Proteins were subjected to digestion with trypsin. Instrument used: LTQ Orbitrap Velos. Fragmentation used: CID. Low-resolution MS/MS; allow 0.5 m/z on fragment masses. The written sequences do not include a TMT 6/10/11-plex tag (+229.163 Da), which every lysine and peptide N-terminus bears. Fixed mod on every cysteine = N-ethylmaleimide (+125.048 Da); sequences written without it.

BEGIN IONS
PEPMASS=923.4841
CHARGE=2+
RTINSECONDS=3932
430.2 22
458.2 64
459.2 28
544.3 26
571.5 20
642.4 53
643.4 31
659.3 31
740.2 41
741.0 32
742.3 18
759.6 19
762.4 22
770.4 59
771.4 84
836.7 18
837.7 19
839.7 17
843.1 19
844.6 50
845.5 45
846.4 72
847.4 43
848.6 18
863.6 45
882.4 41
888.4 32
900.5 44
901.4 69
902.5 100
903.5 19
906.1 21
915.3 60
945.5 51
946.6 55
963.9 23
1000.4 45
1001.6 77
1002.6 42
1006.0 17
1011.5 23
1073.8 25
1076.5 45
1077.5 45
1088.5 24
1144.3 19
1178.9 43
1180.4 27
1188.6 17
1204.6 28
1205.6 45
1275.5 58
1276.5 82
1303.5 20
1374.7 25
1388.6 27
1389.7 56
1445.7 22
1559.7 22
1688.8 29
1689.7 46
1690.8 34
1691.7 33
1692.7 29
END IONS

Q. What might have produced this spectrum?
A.
- CIAQMVSSQAANIR 99%

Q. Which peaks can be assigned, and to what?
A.
430.2	a1+
458.2	b1+
544.3	y5+
571.5	b2+
642.4	b3+
742.3	a4+ or y7-NH3+
759.6	y7+
770.4	b4+
846.4	y8+
847.4	y8+ M+1
901.4	b5+
945.5	y9+
1000.4	b6+
1076.5	y10+
1204.6	y11+
1275.5	y12+
1388.6	y13+

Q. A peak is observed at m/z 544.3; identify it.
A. mz=544.3; ion=y5+; description=the last 5 residues (AANIR), charge 1+

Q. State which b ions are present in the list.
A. b1, b2, b3, b4, b5 and b6.

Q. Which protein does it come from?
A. Brefeldin A-inhibited guanine nucleotide-exchange protein 2 (Arfgef2, A2A5R2), residues 1213 to 1226.